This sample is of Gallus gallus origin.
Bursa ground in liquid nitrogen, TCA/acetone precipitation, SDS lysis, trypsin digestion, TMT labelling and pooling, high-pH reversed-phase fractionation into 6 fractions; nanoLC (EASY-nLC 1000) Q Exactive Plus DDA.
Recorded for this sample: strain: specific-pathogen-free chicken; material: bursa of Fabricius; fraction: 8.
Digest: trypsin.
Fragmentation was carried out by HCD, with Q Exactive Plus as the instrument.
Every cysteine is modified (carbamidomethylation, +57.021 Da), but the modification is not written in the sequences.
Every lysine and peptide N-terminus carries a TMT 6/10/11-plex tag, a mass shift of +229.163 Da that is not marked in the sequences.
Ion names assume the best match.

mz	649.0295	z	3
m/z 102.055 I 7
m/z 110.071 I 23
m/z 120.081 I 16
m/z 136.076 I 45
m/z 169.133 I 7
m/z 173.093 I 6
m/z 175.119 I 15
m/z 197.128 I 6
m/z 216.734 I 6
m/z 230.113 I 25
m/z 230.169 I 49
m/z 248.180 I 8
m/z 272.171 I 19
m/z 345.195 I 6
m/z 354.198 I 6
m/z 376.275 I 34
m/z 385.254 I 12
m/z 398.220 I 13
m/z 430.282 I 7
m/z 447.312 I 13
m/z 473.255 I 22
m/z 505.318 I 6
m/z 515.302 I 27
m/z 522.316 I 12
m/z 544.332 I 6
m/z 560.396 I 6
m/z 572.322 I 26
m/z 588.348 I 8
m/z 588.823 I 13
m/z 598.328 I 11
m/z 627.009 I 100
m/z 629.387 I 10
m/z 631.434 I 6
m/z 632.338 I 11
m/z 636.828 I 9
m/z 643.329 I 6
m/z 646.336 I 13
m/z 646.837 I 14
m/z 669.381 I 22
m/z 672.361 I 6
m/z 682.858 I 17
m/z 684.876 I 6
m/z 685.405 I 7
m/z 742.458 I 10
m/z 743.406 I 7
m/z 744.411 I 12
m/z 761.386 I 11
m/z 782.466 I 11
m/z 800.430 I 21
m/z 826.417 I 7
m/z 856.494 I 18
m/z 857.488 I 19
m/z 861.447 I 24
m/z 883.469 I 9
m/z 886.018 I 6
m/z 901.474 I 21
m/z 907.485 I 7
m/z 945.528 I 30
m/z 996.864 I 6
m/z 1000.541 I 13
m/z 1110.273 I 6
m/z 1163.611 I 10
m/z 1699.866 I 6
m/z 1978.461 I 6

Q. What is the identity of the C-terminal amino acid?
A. Arginine [R].

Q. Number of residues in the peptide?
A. Residue count: 14.

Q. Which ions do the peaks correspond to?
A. [(175.119, "y1"), (272.171, "y2"), (385.254, "y3"), (522.316, "y4"), (669.381, "y5"), (782.466, "y6"), (945.528, "y7"), (345.195, "b1"), (473.255, "b2"), (572.322, "b3"), (685.405, "b4"), (800.430, "b5"), (901.474, "b6"), (1000.541, "b7"), (1163.611, "b8"), (883.469, "b6-H2O"), (544.332, "a3"), (398.220, "internal-LFH"), (110.071, "imm H"), (120.081, "imm F"), (136.076, "imm Y"), (230.169, "cleaved tag")]

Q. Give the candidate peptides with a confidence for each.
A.
- DQVIDTVYLFHIPR - near certain, 99%